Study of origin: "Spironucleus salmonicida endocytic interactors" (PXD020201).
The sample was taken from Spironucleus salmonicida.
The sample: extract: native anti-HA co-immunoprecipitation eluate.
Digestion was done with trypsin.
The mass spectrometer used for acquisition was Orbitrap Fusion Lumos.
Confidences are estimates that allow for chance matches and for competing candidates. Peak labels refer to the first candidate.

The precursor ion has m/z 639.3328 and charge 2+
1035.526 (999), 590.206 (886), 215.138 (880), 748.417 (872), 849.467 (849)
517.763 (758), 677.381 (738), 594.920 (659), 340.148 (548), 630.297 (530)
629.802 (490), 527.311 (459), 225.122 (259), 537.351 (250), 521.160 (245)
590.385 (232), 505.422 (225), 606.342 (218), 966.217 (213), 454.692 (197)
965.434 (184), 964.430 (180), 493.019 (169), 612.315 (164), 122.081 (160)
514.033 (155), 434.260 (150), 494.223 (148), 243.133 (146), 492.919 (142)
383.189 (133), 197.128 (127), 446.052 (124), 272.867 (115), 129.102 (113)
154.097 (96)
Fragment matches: y11 1035.526 | a2 215.138 | y8 748.417 | y9 849.467 | y7 677.381 | b3-H2O 340.148 | b2-H2O 225.122 | y6 606.342 | y4 434.260 | b2 243.133 | y1-H2O 129.102
Peptide call: EIDATAATASLSK
Chance of being right: 99%
Elemental formula: C53H92N14O22 | Mass error: -0.0 ppm | Intensity explained: 45% | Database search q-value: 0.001